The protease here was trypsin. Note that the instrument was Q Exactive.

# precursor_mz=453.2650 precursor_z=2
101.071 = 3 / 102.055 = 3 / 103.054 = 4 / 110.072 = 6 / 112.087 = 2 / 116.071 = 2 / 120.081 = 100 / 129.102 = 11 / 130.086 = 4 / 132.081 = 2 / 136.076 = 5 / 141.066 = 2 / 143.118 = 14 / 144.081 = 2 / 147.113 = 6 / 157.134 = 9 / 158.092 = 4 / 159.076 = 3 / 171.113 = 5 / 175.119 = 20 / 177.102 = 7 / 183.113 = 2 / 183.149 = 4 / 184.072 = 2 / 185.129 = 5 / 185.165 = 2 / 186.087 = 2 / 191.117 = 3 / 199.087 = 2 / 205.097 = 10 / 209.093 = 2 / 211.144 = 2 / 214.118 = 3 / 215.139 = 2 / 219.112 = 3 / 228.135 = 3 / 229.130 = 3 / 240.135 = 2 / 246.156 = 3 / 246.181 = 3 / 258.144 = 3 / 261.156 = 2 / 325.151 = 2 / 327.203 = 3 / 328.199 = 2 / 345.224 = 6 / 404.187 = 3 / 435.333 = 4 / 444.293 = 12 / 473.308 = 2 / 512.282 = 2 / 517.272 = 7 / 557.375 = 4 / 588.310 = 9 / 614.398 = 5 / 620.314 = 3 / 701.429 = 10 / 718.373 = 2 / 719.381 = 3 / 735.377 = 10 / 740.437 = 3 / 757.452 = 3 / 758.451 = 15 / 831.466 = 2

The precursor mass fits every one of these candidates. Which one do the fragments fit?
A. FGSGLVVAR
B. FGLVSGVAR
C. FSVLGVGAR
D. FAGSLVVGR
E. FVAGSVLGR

A, sequence FGSGLVVAR.

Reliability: 0.99
Peak labels:
- y1, 175.119
- y2, 246.156
- y3, 345.224
- y4, 444.293
- y5, 557.375
- y6, 614.398
- y7, 701.429
- y8, 758.451
- b2, 205.097
- y1-NH3, 158.092
- y2-NH3, 229.130
- y3-NH3, 328.199
- y8-H2O, 740.437
- a2, 177.102
- internal-GL-CO, 143.118
- internal-GL, 171.113
- internal-SGL-H2O, 240.135
- internal-SGL, 258.144
- R-NH3 immonium, 112.087
- F immonium, 120.081